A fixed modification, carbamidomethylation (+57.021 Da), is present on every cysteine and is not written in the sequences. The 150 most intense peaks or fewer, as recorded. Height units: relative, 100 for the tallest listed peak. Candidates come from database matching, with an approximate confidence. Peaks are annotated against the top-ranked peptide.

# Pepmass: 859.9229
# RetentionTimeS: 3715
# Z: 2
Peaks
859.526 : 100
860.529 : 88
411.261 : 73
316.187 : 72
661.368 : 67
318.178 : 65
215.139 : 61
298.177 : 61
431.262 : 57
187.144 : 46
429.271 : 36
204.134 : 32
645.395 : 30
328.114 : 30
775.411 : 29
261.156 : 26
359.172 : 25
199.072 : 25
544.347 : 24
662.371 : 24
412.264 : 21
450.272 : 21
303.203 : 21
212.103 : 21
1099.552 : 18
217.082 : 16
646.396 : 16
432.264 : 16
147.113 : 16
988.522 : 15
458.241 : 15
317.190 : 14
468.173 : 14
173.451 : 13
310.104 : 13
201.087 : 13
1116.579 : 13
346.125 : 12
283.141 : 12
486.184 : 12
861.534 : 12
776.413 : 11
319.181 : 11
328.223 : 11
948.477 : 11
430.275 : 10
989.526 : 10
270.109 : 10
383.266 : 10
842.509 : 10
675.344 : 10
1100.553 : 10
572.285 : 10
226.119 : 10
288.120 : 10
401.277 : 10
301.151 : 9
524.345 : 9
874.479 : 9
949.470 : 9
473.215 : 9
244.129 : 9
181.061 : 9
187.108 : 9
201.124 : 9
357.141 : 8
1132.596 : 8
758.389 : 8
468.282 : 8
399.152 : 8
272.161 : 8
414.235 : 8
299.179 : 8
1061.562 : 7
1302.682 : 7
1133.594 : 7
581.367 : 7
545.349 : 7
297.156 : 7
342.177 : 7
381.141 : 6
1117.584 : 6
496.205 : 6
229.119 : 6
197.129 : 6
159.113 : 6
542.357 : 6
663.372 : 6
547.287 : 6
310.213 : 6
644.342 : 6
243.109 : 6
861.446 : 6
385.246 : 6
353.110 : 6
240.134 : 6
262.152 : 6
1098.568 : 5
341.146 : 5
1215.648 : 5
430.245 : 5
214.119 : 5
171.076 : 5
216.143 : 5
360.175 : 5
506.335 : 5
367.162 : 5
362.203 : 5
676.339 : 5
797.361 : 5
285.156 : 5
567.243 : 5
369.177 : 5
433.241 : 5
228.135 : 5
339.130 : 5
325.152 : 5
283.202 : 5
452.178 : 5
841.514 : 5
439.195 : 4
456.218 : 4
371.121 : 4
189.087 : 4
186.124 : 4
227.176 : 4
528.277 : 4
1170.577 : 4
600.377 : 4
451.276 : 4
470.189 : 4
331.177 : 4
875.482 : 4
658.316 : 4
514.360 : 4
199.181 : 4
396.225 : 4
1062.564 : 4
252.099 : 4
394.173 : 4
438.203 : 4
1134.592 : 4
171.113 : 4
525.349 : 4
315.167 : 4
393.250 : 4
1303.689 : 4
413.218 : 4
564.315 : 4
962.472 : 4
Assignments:
147.113: y1
186.124: y2-H2O
187.108: y2-NH3
189.087: a2
199.072: b2-H2O
204.134: y2
217.082: b2
270.109: int. SEA-H2O
288.120: int. SEA
297.156: int. SVQ-H2O
303.203: y3
315.167: int. SVQ
328.114: b3-H2O
342.177: int. VQN
346.125: b3
359.172: int. PNF
360.175: int. PNF isotope
399.152: b4-H2O
432.264: y4-H2O
433.241: y4-NH3
450.272: y4
451.276: y4 isotope
456.218: int. QNVN
458.241: int. PNFV
473.215: int. NPNF
486.184: b5-H2O
547.287: y5-NH3
564.315: y5
644.342: y6-NH3
661.368: y6
662.371: y6 isotope
663.372: y6 2nd isotope
758.389: y7-NH3
775.411: y7
776.413: y7 isotope
874.479: y8
875.482: y8 isotope
988.522: y9
989.526: y9 isotope
1099.552: y10-NH3
1100.553: y10-NH3 isotope
1116.579: y10
1117.584: y10 isotope
1215.648: y11
1302.682: y12
1303.689: y12 isotope
Candidates:
1. ESEASVQNVNPNFVGK, probability 0.99
Formula: C73H115N21O27
Error: +2.4 ppm
Bonds covered: 14 of 15
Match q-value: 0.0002
Protein match: DNA ligase (ligA, Q8RI94)
Protein's organism: Fusobacterium nucleatum
Neutral mass: 1717.831 Da
Order taken from the database: E1-S2

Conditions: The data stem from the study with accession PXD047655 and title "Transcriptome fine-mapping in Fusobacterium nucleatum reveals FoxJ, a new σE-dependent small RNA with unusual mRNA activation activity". Source organism: Fusobacterium nucleatum subsp. nucleatum ATCC 23726. Sample details: strain: ATCC 23726; material: cells; genome: NZ_CP028109.1. Digested with trypsin. Data were collected with HCD fragmentation on Orbitrap Fusion.